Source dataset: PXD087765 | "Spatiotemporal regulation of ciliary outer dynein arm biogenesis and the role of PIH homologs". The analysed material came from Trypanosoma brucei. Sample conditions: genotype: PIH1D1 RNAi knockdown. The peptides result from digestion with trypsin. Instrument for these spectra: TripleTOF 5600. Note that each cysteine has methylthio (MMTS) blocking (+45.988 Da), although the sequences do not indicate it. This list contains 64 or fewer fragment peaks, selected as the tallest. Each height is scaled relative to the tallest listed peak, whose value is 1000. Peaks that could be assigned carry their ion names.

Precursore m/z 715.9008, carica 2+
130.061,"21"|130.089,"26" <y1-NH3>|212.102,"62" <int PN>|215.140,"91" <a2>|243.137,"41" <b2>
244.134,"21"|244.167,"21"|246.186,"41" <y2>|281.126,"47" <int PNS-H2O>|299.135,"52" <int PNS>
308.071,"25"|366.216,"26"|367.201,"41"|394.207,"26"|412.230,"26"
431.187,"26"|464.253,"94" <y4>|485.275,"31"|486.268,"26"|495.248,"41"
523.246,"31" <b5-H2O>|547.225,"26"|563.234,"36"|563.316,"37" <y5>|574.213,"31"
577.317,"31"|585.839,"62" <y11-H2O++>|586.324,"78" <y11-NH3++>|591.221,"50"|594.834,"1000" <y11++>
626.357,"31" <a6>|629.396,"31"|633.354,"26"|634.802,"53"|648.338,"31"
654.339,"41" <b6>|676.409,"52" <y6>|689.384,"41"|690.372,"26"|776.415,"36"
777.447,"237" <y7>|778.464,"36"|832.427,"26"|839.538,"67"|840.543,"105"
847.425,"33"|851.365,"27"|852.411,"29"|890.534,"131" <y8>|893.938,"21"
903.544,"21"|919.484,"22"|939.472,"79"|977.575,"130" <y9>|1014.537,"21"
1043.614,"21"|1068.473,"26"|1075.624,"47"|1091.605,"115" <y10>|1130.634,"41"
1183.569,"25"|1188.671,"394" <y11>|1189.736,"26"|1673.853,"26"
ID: ELPNSLTLVSMVK
Confidence: high, 99%
Chemical formula: C63H111N15O20S
Backbone bonds with an ion: 9 of 12
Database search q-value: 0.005
Protein's organism: Trypanosoma brucei
Measured neutral mass: 1429.787 Da
Residues the ladder does not order: E1-L2, S10-M11, V12-K13